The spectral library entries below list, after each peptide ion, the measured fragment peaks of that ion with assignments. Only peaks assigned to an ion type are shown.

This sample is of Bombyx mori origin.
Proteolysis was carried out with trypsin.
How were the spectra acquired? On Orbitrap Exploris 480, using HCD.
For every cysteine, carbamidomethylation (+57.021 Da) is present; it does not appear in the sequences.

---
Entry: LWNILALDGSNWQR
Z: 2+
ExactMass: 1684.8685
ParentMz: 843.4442
mz: [159.092, 175.120, 200.140, 228.135, 272.176, 286.154, 300.172, 301.129, 341.222, 414.215, 527.300, 747.355, 862.382, 975.467, 1046.505, 1159.588, 1272.671, 1386.716]
intensity: [34, 35, 26, 19, 25, 10, 53, 20, 11, 73, 16, 68, 44, 55, 100, 92, 21, 36]
ann: ["Imm-W", "y(1)", "int. NI-CO", "int. NI", "a(2)", "y(2)-NH3", "b(2)", "int. WN", "int. NIL", "b(3)", "b(4)", "y(6)", "y(7)", "y(8)", "y(9)", "y(10)", "y(11)", "y(12)"]
Confidence: 99%

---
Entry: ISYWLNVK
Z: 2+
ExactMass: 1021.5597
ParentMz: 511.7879
mz: [129.102, 130.087, 136.076, 147.113, 159.092, 173.129, 201.124, 228.135, 246.182, 322.154, 343.199, 350.150, 360.224, 414.214, 437.184, 473.309, 659.390, 822.450, 909.484]
intensity: [32, 13, 89, 24, 34, 48, 100, 14, 11, 10, 11, 18, 29, 15, 16, 32, 37, 23, 42]
ann: ["y(1)-H2O", "y(1)-NH3", "Imm-Y", "y(1)", "Imm-W", "a(2)", "b(2)", "int. LN", "y(2)", "int. YW-CO", "y(3)-NH3", "int. YW", "y(3)", "int. WLN", "int. SYW", "y(4)", "y(5)", "y(6)", "y(7)"]
Confidence: 99%

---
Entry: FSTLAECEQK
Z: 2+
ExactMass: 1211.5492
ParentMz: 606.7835
mz: [129.103, 130.087, 147.113, 187.145, 197.129, 207.113, 215.139, 217.098, 235.108, 257.161, 258.144, 275.172, 290.082, 318.146, 336.157, 361.117, 386.205, 404.214, 418.141, 490.160, 564.246, 675.277, 693.289, 747.301, 764.326, 877.411, 978.459, 1065.491]
intensity: [20, 8, 15, 34, 9, 40, 9, 22, 18, 8, 12, 14, 9, 37, 5, 6, 9, 7, 8, 5, 28, 7, 35, 5, 100, 39, 31, 22]
ann: ["y(1)-H2O", "y(1)-NH3", "y(1)", "int. TL-CO", "int. TL-H2O", "a(2)", "int. TL", "b(2)-H2O", "b(2)", "y(2)-H2O", "y(2)-NH3", "y(2)", "int. EC", "b(3)-H2O", "b(3)", "int. AEC", "y(3)-H2O", "y(3)", "int. CEQ", "int. AECE", "y(4)", "y(5)-H2O", "y(5)", "y(6)-NH3", "y(6)", "y(7)", "y(8)", "y(9)"]
Confidence: 99%